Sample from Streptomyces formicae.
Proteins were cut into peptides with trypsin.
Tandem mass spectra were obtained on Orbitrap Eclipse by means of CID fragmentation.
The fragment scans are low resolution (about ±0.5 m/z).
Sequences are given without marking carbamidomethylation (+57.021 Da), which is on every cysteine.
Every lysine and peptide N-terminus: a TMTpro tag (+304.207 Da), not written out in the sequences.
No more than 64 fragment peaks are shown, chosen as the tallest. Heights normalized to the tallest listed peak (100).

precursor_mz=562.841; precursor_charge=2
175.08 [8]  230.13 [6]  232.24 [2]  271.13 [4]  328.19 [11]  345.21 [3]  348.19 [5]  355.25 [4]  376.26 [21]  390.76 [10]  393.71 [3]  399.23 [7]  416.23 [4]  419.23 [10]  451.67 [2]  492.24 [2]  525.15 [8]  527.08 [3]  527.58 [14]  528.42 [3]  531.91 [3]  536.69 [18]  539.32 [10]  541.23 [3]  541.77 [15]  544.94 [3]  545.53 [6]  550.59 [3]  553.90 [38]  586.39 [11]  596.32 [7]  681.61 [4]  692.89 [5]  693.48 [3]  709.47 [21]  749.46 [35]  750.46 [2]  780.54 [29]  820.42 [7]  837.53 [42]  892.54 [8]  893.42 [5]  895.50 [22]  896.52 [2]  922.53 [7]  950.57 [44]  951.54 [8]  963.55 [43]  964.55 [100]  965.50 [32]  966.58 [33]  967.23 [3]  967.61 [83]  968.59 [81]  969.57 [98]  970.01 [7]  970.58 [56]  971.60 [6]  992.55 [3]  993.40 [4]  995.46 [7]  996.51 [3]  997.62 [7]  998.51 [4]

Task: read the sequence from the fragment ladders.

Precursor: m/z 562.841; charge: 2+; neutral mass: 1123.667 Da.

y series, C-terminal end first, starting from the mass of water plus a proton (19.018):
y1 175.08: +156.06 = R
y3 345.21: +170.13 = a gap (could be A + V, or G + L/I, in either order)
y4 416.23: +71.02 = A
y6 586.39: +170.16 = a gap (could be A + V, or G + L/I, in either order)
y7 749.46: +163.07 = Y
MH+ exceeds the last y ion by 375.21, corresponding to A with the terminal +304.21

b ladder as read from the N-terminus, with a proton (1.007) as the base:
b1 376.26: +375.25 = A with the terminal +304.21
b2 539.32: +163.06 = Y
b3 596.32: +57.00 = G
b4 709.47: +113.15 = L/I
b5 780.54: +71.07 = A
b6 837.53: +56.99 = G
b7 950.57: +113.04 = L/I
Step from the final b ion to the whole peptide (MH+ - H2O): 156.09 = R

Result: AYGLAGLR, 1123.667 Da (calculated). The steps do not tell L from I, so the letters chosen there are not shown by the ladders.

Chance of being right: 0.99
Explained peaks: 950.57 [b7]; 837.53 [b6]; 553.90 [prec-H2O++]; 749.46 [y7]; 780.54 [b5]; 376.26 [b1]; 709.47 [b4]; 328.19 [y3-NH3]; 586.39 [y6]; 539.32 [b2]; 951.54 [b7 isotope]; 175.08 [y1]; 596.32 [b3]; 399.23 [y4-NH3]; 348.19 [a1]; 416.23 [y4]; 271.13 [y2-NH3]; 345.21 [y3]; 750.46 [y7 isotope]